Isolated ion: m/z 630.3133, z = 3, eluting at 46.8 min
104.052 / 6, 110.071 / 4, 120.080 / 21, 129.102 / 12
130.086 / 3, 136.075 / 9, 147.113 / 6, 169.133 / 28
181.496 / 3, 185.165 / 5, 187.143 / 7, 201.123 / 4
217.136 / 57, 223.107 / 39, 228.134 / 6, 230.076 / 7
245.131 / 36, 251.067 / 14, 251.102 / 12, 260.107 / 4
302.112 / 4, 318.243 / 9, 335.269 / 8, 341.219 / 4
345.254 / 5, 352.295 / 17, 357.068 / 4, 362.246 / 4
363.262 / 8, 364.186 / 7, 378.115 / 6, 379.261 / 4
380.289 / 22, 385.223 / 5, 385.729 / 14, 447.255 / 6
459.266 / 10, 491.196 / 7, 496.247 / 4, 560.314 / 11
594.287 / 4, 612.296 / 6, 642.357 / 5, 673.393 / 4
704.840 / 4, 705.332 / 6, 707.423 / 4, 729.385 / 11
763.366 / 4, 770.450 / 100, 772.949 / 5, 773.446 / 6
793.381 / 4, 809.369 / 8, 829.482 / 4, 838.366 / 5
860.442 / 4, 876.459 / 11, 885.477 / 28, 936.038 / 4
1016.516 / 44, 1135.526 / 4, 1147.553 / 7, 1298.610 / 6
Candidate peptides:
  SYLVQYMQFSGSLHTK, confident
Mass error: -0.4 ppm
Matched intensity: 24%
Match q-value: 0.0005
Observed mass: 1887.918 Da
Identified fragments: a2 (223.107); imm F (120.080); b2 (251.102); y1-H2O (129.102); y7 (729.385); y8 (876.459); imm Y (136.075); b3 (364.186); imm M (104.052); y11 (1298.610); y1 (147.113); y12-NH3++ (705.332); y3 (385.223); y6 (642.357); y12-H2O++ (704.840); internal LVQ (341.219); y13++ (763.366); imm H (110.071); y1-NH3 (130.086)

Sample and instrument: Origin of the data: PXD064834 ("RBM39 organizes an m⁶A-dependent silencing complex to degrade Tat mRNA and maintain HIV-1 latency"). The sample was prepared from Homo sapiens. RNA pull-down with biotinylated probes on streptavidin agarose from J-Lat 10.6 lysates; SDS-PAGE with silver staining; gel bands excised and digested in-gel; LC-MS/MS on an Orbitrap Fusion Lumos. The sample was digested using trypsin. The fragmentation method was HCD, and the measurements were made on Orbitrap Fusion Lumos.